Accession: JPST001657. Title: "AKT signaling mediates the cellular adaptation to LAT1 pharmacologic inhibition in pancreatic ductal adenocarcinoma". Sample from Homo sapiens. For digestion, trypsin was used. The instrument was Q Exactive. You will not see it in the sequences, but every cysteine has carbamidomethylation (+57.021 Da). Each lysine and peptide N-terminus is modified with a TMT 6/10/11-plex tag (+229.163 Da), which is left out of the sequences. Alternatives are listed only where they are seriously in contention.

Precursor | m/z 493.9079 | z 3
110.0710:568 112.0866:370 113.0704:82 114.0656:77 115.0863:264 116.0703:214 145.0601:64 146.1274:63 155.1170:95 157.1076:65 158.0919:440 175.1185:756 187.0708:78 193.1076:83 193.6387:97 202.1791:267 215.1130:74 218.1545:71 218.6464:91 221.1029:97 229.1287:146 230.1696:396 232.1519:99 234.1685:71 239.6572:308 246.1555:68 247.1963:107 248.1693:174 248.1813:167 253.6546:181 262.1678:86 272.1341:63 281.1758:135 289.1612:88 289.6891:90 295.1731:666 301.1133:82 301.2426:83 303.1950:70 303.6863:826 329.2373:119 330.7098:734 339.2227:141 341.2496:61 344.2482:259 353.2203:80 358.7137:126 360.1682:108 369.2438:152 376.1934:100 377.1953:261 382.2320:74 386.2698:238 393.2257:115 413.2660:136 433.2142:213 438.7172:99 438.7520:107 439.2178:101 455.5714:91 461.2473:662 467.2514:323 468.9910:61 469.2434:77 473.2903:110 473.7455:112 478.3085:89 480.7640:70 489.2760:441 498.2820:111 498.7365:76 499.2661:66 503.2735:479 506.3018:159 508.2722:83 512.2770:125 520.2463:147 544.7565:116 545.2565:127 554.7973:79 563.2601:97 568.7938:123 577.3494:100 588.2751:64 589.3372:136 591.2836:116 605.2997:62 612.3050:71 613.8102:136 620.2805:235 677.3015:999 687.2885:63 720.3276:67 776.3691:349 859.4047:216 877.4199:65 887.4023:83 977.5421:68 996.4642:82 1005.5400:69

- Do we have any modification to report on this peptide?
  Yes. Modification list: phosphorylation on T3.

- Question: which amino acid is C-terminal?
  R (arginine).

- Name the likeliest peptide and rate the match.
  RHT(ph)VGGGEMAR (almost certain)

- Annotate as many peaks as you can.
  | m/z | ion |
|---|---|
| 677.3015 | y7 |
| 303.6863 | b3-H3PO4^2 |
| 175.1185 | y1 |
| 461.2473 | parent-H3PO4^3 |
| 110.0710 | immonium H |
| 503.2735 | b8-H3PO4^2 |
| 158.0919 | y1-NH3 |
| 230.1696 | intact tag |
| 112.0866 | immonium R-NH3 |
| 776.3691 | y8 |
| 377.1953 | y3 |
| 386.2698 | b1 |
| 620.2805 | y6 |
| 859.4047 | y9-H3PO4 |
| 253.6546 | b2-NH3^2 |
| 506.3018 | b2-NH3 |
| 229.1287 | y2-NH3 |
| 568.7938 | b9-H3PO4^2 |
| 360.1682 | y3-NH3 |
| 438.7520 | b7-H3PO4^2 |
| 563.2601 | y5 |
| 193.6387 | b1^2 |
| 262.1678 | b2^2 |
| 996.4642 | y10-H3PO4 |
| 301.1133 | int. GGGE |
| 353.2203 | b4-H3PO4^2 |
| 187.0708 | int. GE |
| 498.7365 | y10-H3PO4^2 |
| 1005.5400 | b8-H3PO4 |
| 246.1555 | y2 |
| 157.1076 | y1-H2O |

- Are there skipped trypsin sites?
  missed=1; after R1.